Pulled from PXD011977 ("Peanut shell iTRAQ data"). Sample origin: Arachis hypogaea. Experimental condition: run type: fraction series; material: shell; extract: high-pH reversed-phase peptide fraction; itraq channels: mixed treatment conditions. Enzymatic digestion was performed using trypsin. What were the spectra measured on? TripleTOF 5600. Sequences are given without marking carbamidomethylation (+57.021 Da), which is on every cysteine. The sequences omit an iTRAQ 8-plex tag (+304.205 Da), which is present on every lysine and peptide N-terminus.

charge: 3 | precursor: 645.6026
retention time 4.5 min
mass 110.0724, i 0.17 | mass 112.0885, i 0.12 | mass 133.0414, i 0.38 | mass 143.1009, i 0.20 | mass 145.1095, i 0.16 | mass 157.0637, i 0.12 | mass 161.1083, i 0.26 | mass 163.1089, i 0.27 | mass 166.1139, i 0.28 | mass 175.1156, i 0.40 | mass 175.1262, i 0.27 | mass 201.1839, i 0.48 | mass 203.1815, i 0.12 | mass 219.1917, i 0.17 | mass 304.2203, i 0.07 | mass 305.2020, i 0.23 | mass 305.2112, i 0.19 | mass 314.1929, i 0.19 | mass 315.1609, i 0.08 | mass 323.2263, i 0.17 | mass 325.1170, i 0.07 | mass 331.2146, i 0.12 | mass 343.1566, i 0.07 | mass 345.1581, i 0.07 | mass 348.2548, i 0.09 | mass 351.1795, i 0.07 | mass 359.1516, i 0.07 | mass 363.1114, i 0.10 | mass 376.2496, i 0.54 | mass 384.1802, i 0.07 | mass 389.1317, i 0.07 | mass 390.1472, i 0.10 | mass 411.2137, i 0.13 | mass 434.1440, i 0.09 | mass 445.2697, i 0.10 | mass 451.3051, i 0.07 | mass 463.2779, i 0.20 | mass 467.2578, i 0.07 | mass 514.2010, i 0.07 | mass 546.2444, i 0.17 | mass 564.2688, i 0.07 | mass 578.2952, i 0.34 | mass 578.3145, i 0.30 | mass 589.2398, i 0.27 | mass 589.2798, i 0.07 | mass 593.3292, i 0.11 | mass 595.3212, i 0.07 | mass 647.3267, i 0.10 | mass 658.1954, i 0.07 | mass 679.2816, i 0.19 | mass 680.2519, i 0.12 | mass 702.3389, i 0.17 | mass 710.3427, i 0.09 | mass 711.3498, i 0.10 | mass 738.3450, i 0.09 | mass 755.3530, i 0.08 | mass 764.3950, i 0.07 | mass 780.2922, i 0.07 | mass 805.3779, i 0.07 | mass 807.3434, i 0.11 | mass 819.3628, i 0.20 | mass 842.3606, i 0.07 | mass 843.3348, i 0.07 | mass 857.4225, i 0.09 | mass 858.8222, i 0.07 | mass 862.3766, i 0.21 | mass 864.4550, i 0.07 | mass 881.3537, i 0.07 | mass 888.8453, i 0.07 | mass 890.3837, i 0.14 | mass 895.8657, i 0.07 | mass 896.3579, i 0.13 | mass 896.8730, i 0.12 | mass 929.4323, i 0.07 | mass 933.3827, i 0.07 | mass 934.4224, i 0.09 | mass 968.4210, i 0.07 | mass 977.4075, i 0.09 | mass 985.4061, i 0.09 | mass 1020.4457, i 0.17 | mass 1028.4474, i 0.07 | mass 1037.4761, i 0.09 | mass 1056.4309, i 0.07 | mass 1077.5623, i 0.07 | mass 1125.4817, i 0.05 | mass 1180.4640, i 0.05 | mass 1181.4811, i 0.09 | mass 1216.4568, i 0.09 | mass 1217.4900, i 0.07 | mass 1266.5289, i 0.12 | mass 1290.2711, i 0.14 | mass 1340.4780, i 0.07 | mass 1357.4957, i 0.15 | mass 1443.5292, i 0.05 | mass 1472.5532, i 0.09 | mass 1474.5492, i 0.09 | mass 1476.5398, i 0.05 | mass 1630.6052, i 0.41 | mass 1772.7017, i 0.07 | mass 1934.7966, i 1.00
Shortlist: {"ASDCCSACICDRR": "confident, 99%"}
Chemical formula: C65[13C]7H123N26[15N]O27S4 | Bond coverage: 10 of 12 | Termini: one end was not made by the enzyme | Order not shown by the fragments: I9-D11
Peaks accounted for: b1 (376.2496); y1 (175.1156); immonium C(cam) (133.0414); b3 (578.3145); y2^2 (166.1139); y4-NH3 (589.2398); y6-NH3 (862.3766); b2 (463.2779); cleaved tag (305.2112); y2-NH3 (314.1929); y5-NH3 (702.3389); y8-NH3 (1020.4457); y10 (1357.4957); y2 (331.2146); b2-H2O (445.2697); b6 (985.4061); b4 (738.3450); y11 (1472.5532); a1 (348.2548); a4 (710.3427); y8 (1037.4761); b8 (1216.4568); a7 (1028.4474); y10-NH3 (1340.4780); b7 (1056.4309); y5-H2O^2 (351.1795); internal-ACI (345.1581); y12^2 (780.2922); y9-NH3 (1180.4640)